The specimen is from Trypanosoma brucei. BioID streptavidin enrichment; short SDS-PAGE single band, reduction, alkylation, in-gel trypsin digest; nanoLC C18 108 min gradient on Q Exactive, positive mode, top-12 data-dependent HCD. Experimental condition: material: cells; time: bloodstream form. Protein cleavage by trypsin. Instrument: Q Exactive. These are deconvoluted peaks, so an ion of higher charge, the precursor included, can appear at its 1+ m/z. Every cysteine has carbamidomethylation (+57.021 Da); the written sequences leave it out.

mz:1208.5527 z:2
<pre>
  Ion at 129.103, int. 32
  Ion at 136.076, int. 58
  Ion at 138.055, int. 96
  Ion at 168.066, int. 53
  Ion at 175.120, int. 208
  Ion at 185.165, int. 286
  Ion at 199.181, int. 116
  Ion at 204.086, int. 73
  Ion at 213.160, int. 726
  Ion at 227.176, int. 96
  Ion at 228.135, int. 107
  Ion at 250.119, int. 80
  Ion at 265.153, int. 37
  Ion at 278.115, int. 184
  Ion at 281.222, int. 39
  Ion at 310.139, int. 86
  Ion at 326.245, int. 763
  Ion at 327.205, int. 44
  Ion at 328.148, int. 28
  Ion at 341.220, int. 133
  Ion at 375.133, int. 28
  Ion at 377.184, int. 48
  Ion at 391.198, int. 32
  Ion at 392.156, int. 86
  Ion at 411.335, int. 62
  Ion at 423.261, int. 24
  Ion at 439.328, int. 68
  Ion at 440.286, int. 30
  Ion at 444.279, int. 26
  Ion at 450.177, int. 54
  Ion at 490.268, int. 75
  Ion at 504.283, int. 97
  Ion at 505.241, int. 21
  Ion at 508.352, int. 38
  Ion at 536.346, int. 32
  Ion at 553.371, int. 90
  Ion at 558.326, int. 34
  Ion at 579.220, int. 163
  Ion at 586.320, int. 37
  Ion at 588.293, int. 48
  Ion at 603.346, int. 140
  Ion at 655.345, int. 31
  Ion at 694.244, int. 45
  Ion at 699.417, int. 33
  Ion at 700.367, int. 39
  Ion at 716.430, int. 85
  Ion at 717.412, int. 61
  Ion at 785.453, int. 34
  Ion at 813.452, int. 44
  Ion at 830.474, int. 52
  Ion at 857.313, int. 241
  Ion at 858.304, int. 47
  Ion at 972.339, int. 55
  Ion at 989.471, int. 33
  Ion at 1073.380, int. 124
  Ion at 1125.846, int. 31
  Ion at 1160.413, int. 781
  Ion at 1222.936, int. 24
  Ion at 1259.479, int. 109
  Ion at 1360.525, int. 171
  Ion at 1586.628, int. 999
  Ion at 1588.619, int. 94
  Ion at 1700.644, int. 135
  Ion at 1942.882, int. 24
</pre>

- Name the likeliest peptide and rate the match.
  #1 VILINYNPETVSTDYDECDR 99%

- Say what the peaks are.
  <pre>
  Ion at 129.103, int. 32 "unassigned"
  Ion at 136.076, int. 58 "Imm-Y"
  Ion at 138.055, int. 96 "unassigned"
  Ion at 168.066, int. 53 "unassigned"
  Ion at 175.120, int. 208 "y1"
  Ion at 185.165, int. 286 "a2"
  Ion at 199.181, int. 116 "int IL-28"
  Ion at 204.086, int. 73 "unassigned"
  Ion at 213.160, int. 726 "b2"
  Ion at 227.176, int. 96 "int IL"
  Ion at 228.135, int. 107 "int IN"
  Ion at 250.119, int. 80 "int NY-28"
  Ion at 265.153, int. 37 "unassigned"
  Ion at 278.115, int. 184 "int NY"
  Ion at 281.222, int. 39 "unassigned"
  Ion at 310.139, int. 86 "int PET-18"
  Ion at 326.245, int. 763 "b3"
  Ion at 327.205, int. 44 "unassigned"
  Ion at 328.148, int. 28 "int PET"
  Ion at 341.220, int. 133 "int LIN"
  Ion at 375.133, int. 28 "unassigned"
  Ion at 377.184, int. 48 "unassigned"
  Ion at 391.198, int. 32 "int INY"
  Ion at 392.156, int. 86 "int NYN"
  Ion at 411.335, int. 62 "a4"
  Ion at 423.261, int. 24 "unassigned"
  Ion at 439.328, int. 68 "b4"
  Ion at 440.286, int. 30 "unassigned"
  Ion at 444.279, int. 26 "unassigned"
  Ion at 450.177, int. 54 "y3"
  Ion at 490.268, int. 75 "unassigned"
  Ion at 504.283, int. 97 "int LINY"
  Ion at 505.241, int. 21 "int INYN"
  Ion at 508.352, int. 38 "unassigned"
  Ion at 536.346, int. 32 "b5-17"
  Ion at 553.371, int. 90 "b5"
  Ion at 558.326, int. 34 "unassigned"
  Ion at 579.220, int. 163 "y4"
  Ion at 586.320, int. 37 "unassigned"
  Ion at 588.293, int. 48 "unassigned"
  Ion at 603.346, int. 140 "unassigned"
  Ion at 655.345, int. 31 "unassigned"
  Ion at 694.244, int. 45 "y5"
  Ion at 699.417, int. 33 "b6-17"
  Ion at 700.367, int. 39 "unassigned"
  Ion at 716.430, int. 85 "b6"
  Ion at 717.412, int. 61 "unassigned"
  Ion at 785.453, int. 34 "unassigned"
  Ion at 813.452, int. 44 "b7-17"
  Ion at 830.474, int. 52 "b7"
  Ion at 857.313, int. 241 "y6"
  Ion at 858.304, int. 47 "unassigned"
  Ion at 972.339, int. 55 "y7"
  Ion at 989.471, int. 33 "unassigned"
  Ion at 1073.380, int. 124 "y8"
  Ion at 1125.846, int. 31 "unassigned"
  Ion at 1160.413, int. 781 "y9"
  Ion at 1222.936, int. 24 "unassigned"
  Ion at 1259.479, int. 109 "y10"
  Ion at 1360.525, int. 171 "y11"
  Ion at 1586.628, int. 999 "y13"
  Ion at 1588.619, int. 94 "unassigned"
  Ion at 1700.644, int. 135 "y14"
  Ion at 1942.882, int. 24 "unassigned"
</pre>